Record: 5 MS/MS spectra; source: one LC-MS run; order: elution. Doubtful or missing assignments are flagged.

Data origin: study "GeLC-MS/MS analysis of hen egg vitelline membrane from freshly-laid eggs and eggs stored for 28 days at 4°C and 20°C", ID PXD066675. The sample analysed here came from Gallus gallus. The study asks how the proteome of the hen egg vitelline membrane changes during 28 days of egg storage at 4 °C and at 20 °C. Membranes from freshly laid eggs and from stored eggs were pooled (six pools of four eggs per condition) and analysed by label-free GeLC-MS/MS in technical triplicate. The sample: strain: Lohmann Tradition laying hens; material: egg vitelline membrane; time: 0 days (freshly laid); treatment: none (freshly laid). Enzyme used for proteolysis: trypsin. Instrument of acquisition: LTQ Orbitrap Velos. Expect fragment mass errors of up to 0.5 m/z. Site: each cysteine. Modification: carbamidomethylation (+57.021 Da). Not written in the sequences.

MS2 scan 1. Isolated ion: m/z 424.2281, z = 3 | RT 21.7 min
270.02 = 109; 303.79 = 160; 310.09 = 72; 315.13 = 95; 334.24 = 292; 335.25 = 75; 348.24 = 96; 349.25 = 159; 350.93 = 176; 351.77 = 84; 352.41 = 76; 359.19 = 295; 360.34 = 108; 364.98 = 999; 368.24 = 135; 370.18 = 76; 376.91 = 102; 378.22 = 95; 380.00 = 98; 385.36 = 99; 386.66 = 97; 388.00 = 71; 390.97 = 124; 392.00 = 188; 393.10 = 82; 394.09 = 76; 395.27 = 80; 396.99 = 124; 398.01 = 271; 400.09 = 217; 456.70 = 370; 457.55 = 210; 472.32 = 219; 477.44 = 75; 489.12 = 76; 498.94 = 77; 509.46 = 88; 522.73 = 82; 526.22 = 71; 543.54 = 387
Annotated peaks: -
Sequences that fit: unknown

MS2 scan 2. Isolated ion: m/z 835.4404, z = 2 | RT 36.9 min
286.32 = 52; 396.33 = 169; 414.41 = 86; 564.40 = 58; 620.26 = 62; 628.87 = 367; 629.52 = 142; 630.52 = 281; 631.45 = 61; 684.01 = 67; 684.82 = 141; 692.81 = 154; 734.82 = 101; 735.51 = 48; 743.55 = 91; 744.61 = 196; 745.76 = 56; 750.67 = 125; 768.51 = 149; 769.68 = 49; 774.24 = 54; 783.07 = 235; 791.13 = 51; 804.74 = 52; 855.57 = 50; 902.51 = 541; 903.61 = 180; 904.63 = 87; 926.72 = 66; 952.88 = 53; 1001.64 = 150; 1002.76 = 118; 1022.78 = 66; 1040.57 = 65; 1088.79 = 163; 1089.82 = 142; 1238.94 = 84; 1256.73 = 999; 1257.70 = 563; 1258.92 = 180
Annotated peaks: -
Sequences that fit: no reliable match

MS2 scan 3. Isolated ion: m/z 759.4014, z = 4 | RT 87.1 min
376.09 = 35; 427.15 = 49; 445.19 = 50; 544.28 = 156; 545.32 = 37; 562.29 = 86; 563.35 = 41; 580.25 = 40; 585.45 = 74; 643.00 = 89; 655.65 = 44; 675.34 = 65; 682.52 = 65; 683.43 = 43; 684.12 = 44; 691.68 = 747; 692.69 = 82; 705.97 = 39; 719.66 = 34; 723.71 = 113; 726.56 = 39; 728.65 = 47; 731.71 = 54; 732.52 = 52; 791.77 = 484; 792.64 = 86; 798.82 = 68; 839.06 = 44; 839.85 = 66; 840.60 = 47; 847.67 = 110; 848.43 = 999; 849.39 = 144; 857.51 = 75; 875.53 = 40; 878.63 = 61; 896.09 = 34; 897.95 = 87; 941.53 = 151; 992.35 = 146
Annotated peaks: -
Sequences that fit: not identified

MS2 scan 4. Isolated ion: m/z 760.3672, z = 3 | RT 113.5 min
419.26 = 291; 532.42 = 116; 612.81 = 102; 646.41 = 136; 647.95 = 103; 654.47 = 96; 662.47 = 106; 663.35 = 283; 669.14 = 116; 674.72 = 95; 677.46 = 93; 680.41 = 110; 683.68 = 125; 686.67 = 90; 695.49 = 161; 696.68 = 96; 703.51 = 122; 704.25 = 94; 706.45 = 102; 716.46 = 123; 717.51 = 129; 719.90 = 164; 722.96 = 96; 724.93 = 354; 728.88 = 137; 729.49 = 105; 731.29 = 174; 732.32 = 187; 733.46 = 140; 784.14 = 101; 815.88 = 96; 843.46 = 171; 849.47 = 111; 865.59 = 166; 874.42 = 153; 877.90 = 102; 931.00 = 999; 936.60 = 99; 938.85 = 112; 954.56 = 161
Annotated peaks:
| m/z | ion |
|---|---|
| 931.00 | b17++ |
| 419.26 | y3 |
| 663.35 | y11++ |
| 865.59 | y15++ or b16-H2O++ |
| 695.49 | y5 |
| 954.56 | b9 |
| 874.42 | b16++ |
| 532.42 | y4 |
| 612.81 | y10++ |
| 784.14 | y14++ or b15-H2O++ |
| 936.60 | b9-H2O |
| 696.68 | y5 13C |
| 677.46 | y5-H2O |
Sequences that fit: {"GTIYDYGALTIDGDEYIPFR": "good"}
PTMs: none
Formula: C105H151N23O34
Theoretical neutral mass: 2278.0794 Da
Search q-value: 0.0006
Order taken from the database: G1-L9, I11-E15, P18-R20

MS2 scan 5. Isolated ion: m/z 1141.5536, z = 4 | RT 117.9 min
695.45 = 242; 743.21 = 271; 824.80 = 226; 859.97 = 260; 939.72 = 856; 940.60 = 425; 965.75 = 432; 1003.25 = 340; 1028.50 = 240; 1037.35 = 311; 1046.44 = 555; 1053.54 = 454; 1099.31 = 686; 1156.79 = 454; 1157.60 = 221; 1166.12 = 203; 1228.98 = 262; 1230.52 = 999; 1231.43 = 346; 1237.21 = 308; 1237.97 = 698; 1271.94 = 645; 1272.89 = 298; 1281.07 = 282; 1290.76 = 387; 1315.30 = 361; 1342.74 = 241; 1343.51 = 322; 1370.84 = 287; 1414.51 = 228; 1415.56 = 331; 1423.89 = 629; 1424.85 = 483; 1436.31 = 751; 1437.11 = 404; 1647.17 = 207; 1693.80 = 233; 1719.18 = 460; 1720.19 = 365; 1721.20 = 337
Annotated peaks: -
Sequences that fit: unassigned